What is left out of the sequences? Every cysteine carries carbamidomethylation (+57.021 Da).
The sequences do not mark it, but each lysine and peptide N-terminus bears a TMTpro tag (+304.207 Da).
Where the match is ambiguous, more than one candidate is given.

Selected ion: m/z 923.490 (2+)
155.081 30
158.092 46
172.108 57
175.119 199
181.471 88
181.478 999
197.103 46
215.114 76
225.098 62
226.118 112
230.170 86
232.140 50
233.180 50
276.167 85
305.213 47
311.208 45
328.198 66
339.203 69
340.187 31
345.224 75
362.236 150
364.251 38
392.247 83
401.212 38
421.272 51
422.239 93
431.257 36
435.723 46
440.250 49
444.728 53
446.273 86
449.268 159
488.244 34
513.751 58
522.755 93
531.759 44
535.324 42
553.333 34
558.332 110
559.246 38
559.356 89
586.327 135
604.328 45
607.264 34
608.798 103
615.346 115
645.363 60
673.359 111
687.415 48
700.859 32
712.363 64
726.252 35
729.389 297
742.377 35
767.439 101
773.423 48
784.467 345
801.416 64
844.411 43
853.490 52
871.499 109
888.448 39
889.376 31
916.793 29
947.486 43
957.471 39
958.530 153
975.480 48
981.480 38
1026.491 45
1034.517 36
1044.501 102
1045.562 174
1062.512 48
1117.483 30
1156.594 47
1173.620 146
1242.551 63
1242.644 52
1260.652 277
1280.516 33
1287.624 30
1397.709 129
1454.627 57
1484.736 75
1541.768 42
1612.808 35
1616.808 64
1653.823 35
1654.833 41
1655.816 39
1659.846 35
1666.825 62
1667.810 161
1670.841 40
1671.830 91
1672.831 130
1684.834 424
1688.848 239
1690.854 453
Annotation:
- 155.081: int PG
- 158.092: y1-NH3
- 175.119: y1
- 197.103: int SH-CO
- 215.114: y2-NH3
- 225.098: int SH
- 226.118: int PGA
- 232.140: y2
- 305.213: intact tag
- 328.198: y3-NH3
- 339.203: int PGAL
- 345.224: y3
- 362.236: b1
- 421.272: a2
- 431.257: b2-H2O
- 440.250: int PGALT
- 446.273: y4
- 449.268: b2
- 522.755: b8-H2O^2+
- 531.759: b8^2+
- 553.333: int PGALTL
- 558.332: a3
- 559.356: y5
- 586.327: b3
- 608.798: b10^2+
- 645.363: a4
- 673.359: b4
- 687.415: y7
- 700.859: b12^2+
- 742.377: b13-H2O^2+
- 767.439: y8-NH3
- 773.423: a5
- 784.467: y8
- 801.416: b5
- 853.490: y9-H2O
- 871.499: y9
- 888.448: b6
- 947.486: a7
- 957.471: b7-H2O
- 958.530: y10
- 975.480: b7
- 1034.517: a8
- 1044.501: b8-H2O
- 1045.562: y11
- 1062.512: b8
- 1156.594: y12-NH3
- 1173.620: y12
- 1242.644: y13-H2O
- 1260.652: y13
- 1287.624: b11
- 1397.709: y14
- 1484.736: y15
- 1654.833: b15-NH3
Proposed peptide: GSHSQSSSPGALTLGR
Match confidence: 0.99
Other possibilities: n/a
Formula: C70[13C]7H129N23[15N]2O27; Monoisotopic mass: 1844.9665 Da; Share of listed intensity explained: 49%; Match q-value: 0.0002; Protein: Synapsin-1 (Syn1, O88935); Residues: 431-446; Organism: Mus musculus; Precursor neutral mass: 1844.965 Da

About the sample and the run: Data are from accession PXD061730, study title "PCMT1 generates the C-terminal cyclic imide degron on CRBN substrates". Organisms in this study: Homo sapiens and Mus musculus. Experimental condition: run type: fraction series; material: hippocampus; tmt channels: wild type and Crbn knockout mice (4 each); fraction: 10. Proteolysis was carried out with trypsin. For these measurements the instrument was Orbitrap Eclipse and fragmentation was done by HCD.